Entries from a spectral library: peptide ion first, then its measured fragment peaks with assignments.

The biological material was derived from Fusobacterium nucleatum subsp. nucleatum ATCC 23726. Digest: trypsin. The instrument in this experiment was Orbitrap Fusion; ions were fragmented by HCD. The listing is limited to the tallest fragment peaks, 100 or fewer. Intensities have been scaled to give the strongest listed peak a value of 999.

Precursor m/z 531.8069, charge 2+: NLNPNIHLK
200.140=999 a2
329.194=793
721.437=595 y6
129.102=527 y1-H2O
228.135=451 b2
110.071=421 H immonium
720.333=383
397.257=337 y3
251.151=315
183.113=271
462.247=265 int(PNIH)
234.145=228
835.480=222 y7
255.146=208
211.108=208 b2-NH3
373.191=201
212.103=183
147.113=183 y1
575.331=176 int(PNIHL)
573.264=173
175.119=158
155.118=156
120.081=155
223.156=148
347.230=132
444.222=121
185.129=120
361.222=120 y6++
325.188=116 int(LNP)
819.401=114
1013.481=112
130.086=105 y1-NH3
209.104=99
773.370=99
387.189=98
510.341=97 y4
102.055=96
434.252=96
576.290=95
129.066=94
272.172=91
258.109=87
260.197=87 y2
689.374=86
342.178=85 b3
155.082=84
337.673=84
547.336=82
624.384=82 y5
136.076=78
308.172=77
636.311=76
393.189=76
418.267=75
195.088=72
187.072=70
745.376=70
308.125=64
312.167=64
141.102=63
325.152=61 b3-NH3
818.455=61 y7-NH3
279.625=61
466.205=60
438.210=57
958.548=54
702.332=54
201.124=51
365.194=50 int(NIH)
379.246=50 y3-H2O
367.173=49
233.165=49
579.290=48
336.167=46
506.273=46
338.147=46
439.231=46 b4
395.168=45
157.134=45
219.150=44
559.261=44
294.157=43
380.212=42
548.295=42
508.253=42
364.235=41 int(IHL)
275.172=41
158.093=41
210.124=40 b2-H2O
326.147=40 int(NPN)
216.135=39
845.463=39
262.140=39
269.161=39
298.213=39
617.330=39
307.141=39
283.141=38
322.188=38
173.129=36
Est. probability: 0.99

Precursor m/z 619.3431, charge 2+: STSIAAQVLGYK
359.217=999
120.081=864
595.274=864
505.323=796
129.102=642 y1-H2O
204.135=590
136.076=582 Y immonium
849.485=575 y8
258.109=570 b3-H2O
147.113=558 y1
708.358=538
358.214=536
260.198=523
211.145=505
319.162=482
230.114=474
173.129=417
937.465=368
215.139=363
240.098=361
367.199=357 y3
448.205=350
245.129=334
601.399=326
1125.527=318
183.150=294
480.283=294 y4
171.113=293
778.449=292 y7
444.306=284
171.077=277 b2-H2O
600.396=276
175.119=270
130.086=259 y1-NH3
472.301=258
762.453=256
408.270=253
430.195=250
161.092=239 a2
343.199=223
143.082=222
201.124=219
341.206=219
649.369=217
233.165=215
819.392=213
116.071=206
189.087=203 b2
271.141=201
197.129=200
534.341=184
261.160=181
217.134=163
579.352=162 y5
836.418=155
407.266=152
504.319=140
340.203=135
290.118=134
277.119=133
193.098=132
547.285=125
189.070=124
225.124=122
299.172=122
370.210=121
775.422=120
187.144=117
1049.602=112 y10
400.166=112
284.161=111
310.177=111 y2
155.118=110
143.118=109
272.107=108
254.151=107
325.188=107
212.103=107
704.384=105
173.458=104
233.096=103
200.103=102
257.132=99
242.151=98
272.161=97
818.408=94
676.328=93
207.113=93
471.298=93
173.448=92
226.119=90
371.193=90 b4-H2O
214.156=89
186.124=87
906.439=86
707.411=86 y6
242.187=86
577.264=85
160.079=83
890.550=83
Est. probability: 0.99

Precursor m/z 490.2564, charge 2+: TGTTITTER
506.258=999 y4
619.342=639 y5
720.390=532 y6
285.135=397
159.077=308 b2
110.071=276
278.154=256
694.273=238
175.119=232 y1
147.113=232
129.102=214
130.086=210
268.109=210
257.140=194
166.061=168
405.210=166 y3
120.081=164
325.151=160
821.437=157 y7
242.114=155 b3-H2O
214.119=148
212.119=146
185.092=146
416.170=142
131.082=137 a2
343.162=133 b4-H2O
878.459=122 y8
554.186=122
579.246=115
173.129=111
417.126=109
393.212=109
425.143=107
288.083=105
187.144=99
104.053=99
389.186=92
430.728=85 y8-H2O++
253.094=79
260.125=78 b3
175.108=73
287.136=65 y2-NH3
462.232=63
203.103=62
157.097=56
676.364=55
701.254=54
388.184=52 y3-NH3
421.723=52
201.124=52
572.211=51
778.390=51
215.139=50
245.077=49
302.099=47
136.076=47
224.103=45
299.136=45
407.197=43
113.071=43
685.226=41
351.694=41 y6-H2O++
252.171=40
173.056=39
601.332=38 y5-H2O
400.162=37
173.450=36
298.177=36
488.247=36 y4-H2O
216.098=35
304.162=35 y2
389.131=35
673.260=34
702.380=33 y6-H2O
785.417=32
156.077=32
860.450=32 y8-H2O
260.143=31
198.088=31
269.125=31
777.408=30
315.167=29
399.116=29
407.164=28
536.175=28
472.169=28
158.093=28 y1-NH3
102.055=27 E immonium
167.082=26
609.226=26
298.140=26
380.204=25
297.156=25
578.310=25
526.191=25
231.098=23
438.236=23
450.725=23
677.250=23
410.241=22
Est. probability: 0.99